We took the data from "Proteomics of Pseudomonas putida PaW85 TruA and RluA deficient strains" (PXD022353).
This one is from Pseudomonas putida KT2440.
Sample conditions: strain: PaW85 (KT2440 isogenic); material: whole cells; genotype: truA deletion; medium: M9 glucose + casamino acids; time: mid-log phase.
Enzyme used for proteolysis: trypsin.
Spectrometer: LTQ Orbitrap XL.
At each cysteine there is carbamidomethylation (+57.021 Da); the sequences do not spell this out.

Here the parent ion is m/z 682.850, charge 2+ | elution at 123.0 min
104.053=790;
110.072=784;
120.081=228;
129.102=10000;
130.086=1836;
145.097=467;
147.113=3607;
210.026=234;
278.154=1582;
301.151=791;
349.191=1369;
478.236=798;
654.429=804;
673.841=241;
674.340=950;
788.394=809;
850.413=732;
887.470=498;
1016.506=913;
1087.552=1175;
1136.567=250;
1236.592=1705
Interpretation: KGDTLCIVEAMK
Match probability: 99%
Alternative assignments: none
Modifications: only the fixed ones
Taxon: Pseudomonas putida
Peak identities: 147.113 y1 +K, 278.154 y2 +M, 349.191 y3 +A, 478.236 y4 +E, 850.413 y7 +CIV, 1236.592 y11, 301.151 b3 +KGD, 788.394 b7, 887.470 b8 +V, 1016.506 b9 +E, 1087.552 b10 +A, 129.102 y1-H2O, 130.086 y1-NH3, 673.841 precursor-H2O++, 674.340 precursor-NH3++, 104.053 imm M